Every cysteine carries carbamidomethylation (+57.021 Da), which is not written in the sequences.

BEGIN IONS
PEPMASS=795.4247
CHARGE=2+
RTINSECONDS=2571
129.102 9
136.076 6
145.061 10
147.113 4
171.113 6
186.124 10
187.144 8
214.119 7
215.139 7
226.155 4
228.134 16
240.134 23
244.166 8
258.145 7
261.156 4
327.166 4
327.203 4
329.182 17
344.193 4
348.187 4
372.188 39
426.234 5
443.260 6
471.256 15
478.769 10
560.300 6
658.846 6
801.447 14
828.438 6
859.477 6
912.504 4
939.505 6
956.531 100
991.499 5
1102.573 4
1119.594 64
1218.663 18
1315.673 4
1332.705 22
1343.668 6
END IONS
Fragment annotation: 129.102 [y1-H2O] | 136.076 [imm Y] | 145.061 [b1] | 147.113 [y1] | 186.124 [int. NV-CO] | 214.119 [int. NV] | 226.155 [y2-H2O] | 228.134 [int. IN] | 240.134 [b2-H2O] | 244.166 [y2] | 258.145 [b2] | 327.203 [y3-H2O] | 344.193 [a3] | 372.188 [b3] | 443.260 [a4] | 471.256 [b4] | 478.769 [y8^2+] | 560.300 [y9^2+] | 859.477 [y7] | 939.505 [y8-NH3] | 956.531 [y8] | 1102.573 [y9-NH3] | 1119.594 [y9] | 1218.663 [y10] | 1315.673 [y11-NH3] | 1332.705 [y11]
Interpretation: (+43.01)-TINVYPNFRPTPK (99%)
Modified residues: carbamylation on the N-terminus | Formula: C73H112N20O20 | Protein match: NADH dehydrogenase [ubiquinone] 1 beta subcomplex subunit 4 (NDUFB4, O95168) | Taxon: Homo sapiens | Residues whose order the peaks leave open: N7-T11

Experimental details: Sample organism: Homo sapiens. The enzyme used for digestion was trypsin. Precursors were fragmented using HCD.